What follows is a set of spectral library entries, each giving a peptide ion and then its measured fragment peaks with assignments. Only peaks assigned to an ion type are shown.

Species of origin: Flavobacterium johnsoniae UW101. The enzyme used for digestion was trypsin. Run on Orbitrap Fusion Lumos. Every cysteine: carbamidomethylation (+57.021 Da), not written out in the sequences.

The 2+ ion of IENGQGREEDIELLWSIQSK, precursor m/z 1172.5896
-----
• (159.091 37) = Imm-W
• (173.128 9) = internal SI-CO
• (198.086 6) = internal QS-H2O
• (201.122 6) = internal SI
• (215.139 7) = a2
• (216.098 7) = internal QS
• (216.133 9) = y2-H2O
• (234.144 40) = y2
• (242.149 7) = internal IQ
• (243.134 14) = b2
• (274.118 9) = internal WS
• (329.182 13) = a3
• (344.193 44) = y3-H2O
• (345.176 53) = y3-NH3
• (356.218 8) = internal IEL
• (362.203 33) = y3
• (369.192 13) = internal LWS-H2O
• (387.203 6) = internal LWS
• (475.287 34) = y4
• (515.258 6) = internal WSIQ
• (562.318 60) = y5
• (564.748 14) = b10 2+
• (612.288 6) = b11-H2O 2+
• (621.290 10) = b11 2+
• (676.805 8) = b12-H2O 2+
• (677.301 10) = b12-NH3 2+
• (685.812 64) = b12 2+
• (742.353 33) = b13 2+
• (748.397 42) = y6
• (755.379 7) = b7
• (798.895 8) = b14 2+
• (861.482 29) = y7
• (891.936 8) = b15 2+
• (926.442 6) = b16-H2O 2+
• (935.453 8) = b16 2+
• (974.562 8) = y8
• (1013.464 13) = b9
• (1051.526 7) = y18 2+
• (1103.604 7) = y9
• (1111.462 11) = b10-NH3
• (1128.488 100) = b10
• (1163.581 13) = precursor-H2O 2+
• (1164.079 21) = precursor-NH3 2+
• (1216.689 9) = y10
• (1241.571 26) = b11
• (1342.619 10) = a12
• (1370.615 76) = b12
• (1455.704 13) = a13
• (1483.699 64) = b13
• (1568.786 37) = a14
• (1579.753 8) = b14-NH3
• (1596.781 87) = b14
• (1754.866 21) = a15
• (1782.863 19) = b15
• (1841.894 10) = a16
• (1851.874 10) = b16-H2O
• (1869.892 20) = b16
• (1954.979 19) = a17
• (1982.986 13) = b17
-----
ID confidence: near certain, 99%